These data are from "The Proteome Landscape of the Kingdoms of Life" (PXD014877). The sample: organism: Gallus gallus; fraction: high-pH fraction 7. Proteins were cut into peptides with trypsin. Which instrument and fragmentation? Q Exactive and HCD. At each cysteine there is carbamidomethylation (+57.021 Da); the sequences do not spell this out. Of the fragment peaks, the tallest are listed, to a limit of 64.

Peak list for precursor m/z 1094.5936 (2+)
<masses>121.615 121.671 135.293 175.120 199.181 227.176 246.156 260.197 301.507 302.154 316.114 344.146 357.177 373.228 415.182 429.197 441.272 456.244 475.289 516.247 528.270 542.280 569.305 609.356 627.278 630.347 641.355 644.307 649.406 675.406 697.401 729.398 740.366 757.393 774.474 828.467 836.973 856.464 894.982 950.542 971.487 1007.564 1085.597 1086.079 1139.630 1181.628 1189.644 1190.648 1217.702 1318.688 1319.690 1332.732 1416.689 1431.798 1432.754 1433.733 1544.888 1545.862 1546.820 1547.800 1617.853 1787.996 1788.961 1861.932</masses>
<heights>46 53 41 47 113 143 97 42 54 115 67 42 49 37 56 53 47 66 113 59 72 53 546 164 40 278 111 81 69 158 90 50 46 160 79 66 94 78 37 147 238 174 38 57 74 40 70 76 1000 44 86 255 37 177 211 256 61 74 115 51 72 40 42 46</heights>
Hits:
  MGLVDQLVDPLGPGVKPPEAR, probability 0.99
Mods: none
Mass error: +0.2 ppm
Matched intensity: 57%
Cleavages seen: 12 of 20
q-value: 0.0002
Stretches of unproven order: M1-L3, V4-D5, P10-L11, P13-V15, P17-E19
Marked peaks: y1 = 175.120; y2 = 246.156; b3 = 302.154; internal DQL = 357.177; internal LVDQ = 456.244; b5 = 516.247; y5 = 569.305; y12^2 = 609.356; b6-NH3 = 627.278; b6 = 644.307; y6 = 697.401; a7 = 729.398; b7-NH3 = 740.366; b7 = 757.393; y16-NH3^2 = 828.467; y16^2 = 836.973; b8 = 856.464; y9 = 950.542; b9 = 971.487; y10 = 1007.564; prec-H2O^2 = 1085.597; prec-NH3^2 = 1086.079; b11 = 1181.628; y12 = 1217.702; y13 = 1332.732; y14 = 1431.798; y15 = 1544.888